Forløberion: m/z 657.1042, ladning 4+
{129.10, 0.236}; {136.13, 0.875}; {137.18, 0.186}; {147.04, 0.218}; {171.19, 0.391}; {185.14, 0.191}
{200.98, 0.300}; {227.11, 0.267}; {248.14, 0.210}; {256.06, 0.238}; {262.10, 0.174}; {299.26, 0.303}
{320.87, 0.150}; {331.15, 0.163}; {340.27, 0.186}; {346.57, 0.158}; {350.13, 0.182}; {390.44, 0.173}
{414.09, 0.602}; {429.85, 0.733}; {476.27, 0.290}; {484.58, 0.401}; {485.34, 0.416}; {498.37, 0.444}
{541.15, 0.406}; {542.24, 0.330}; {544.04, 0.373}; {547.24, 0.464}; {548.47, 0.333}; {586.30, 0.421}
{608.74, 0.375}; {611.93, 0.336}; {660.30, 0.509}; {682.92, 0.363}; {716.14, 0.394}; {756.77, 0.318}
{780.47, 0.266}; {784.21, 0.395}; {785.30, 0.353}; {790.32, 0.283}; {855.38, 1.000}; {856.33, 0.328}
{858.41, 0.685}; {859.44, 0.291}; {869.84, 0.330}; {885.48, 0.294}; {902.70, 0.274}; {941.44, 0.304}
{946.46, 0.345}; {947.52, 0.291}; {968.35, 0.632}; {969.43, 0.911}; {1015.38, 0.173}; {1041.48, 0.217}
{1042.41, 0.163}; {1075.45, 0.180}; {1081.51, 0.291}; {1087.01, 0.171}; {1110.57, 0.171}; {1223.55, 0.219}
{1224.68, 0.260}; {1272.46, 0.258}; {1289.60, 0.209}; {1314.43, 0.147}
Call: MRYVAAYLLAALGGTESPTIADLTK
Conf.: 99%
Mods: none
Chemical formula: C118H193N29O36S
Calculated monoisotopic mass: 2624.3884 Da
Precursor mass error: -0.3 ppm
Matched intensity: 38%
Cleavages seen: 12 of 24
Ion assignments:
{129.10, 0.236} (y1-H2O); {136.13, 0.875} (Y immonium); {137.18, 0.186} (n/a); {147.04, 0.218} (y1); {171.19, 0.391} (n/a); {185.14, 0.191} (n/a)
{200.98, 0.300} (n/a); {227.11, 0.267} (n/a); {248.14, 0.210} (y2); {256.06, 0.238} (n/a); {262.10, 0.174} (n/a); {299.26, 0.303} (n/a)
{320.87, 0.150} (n/a); {331.15, 0.163} (y6^2+); {340.27, 0.186} (n/a); {346.57, 0.158} (b6^2+); {350.13, 0.182} (n/a); {390.44, 0.173} (n/a)
{414.09, 0.602} (n/a); {429.85, 0.733} (y8^2+); {476.27, 0.290} (y4); {484.58, 0.401} (n/a); {485.34, 0.416} (n/a); {498.37, 0.444} (n/a)
{541.15, 0.406} (b9^2+); {542.24, 0.330} (n/a); {544.04, 0.373} (n/a); {547.24, 0.464} (y5); {548.47, 0.333} (n/a); {586.30, 0.421} (n/a)
{608.74, 0.375} (n/a); {611.93, 0.336} (n/a); {660.30, 0.509} (y6); {682.92, 0.363} (n/a); {716.14, 0.394} (n/a); {756.77, 0.318} (n/a)
{780.47, 0.266} (n/a); {784.21, 0.395} (n/a); {785.30, 0.353} (n/a); {790.32, 0.283} (n/a); {855.38, 1.000} (b7); {856.33, 0.328} (b7 isotope)
{858.41, 0.685} (y8); {859.44, 0.291} (y8 isotope); {869.84, 0.330} (n/a); {885.48, 0.294} (n/a); {902.70, 0.274} (n/a); {941.44, 0.304} (n/a)
{946.46, 0.345} (n/a); {947.52, 0.291} (n/a); {968.35, 0.632} (b8); {969.43, 0.911} (n/a); {1015.38, 0.173} (n/a); {1041.48, 0.217} (n/a)
{1042.41, 0.163} (n/a); {1075.45, 0.180} (b21^2+); {1081.51, 0.291} (b9); {1087.01, 0.171} (n/a); {1110.57, 0.171} (n/a); {1223.55, 0.219} (b11)
{1224.68, 0.260} (n/a); {1272.46, 0.258} (n/a); {1289.60, 0.209} (y13); {1314.43, 0.147} (n/a)

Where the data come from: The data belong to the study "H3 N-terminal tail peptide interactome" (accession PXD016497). This one is from Xenopus laevis. Recorded for this sample: material: egg extract; extract: biotinylated H3.3 N-terminal tail peptide pull-down, streptavidin beads. Digestion was done with trypsin. For these measurements the instrument was Orbitrap Fusion and fragmentation was done by HCD. MS2 resolution: low (0.5 m/z tolerance).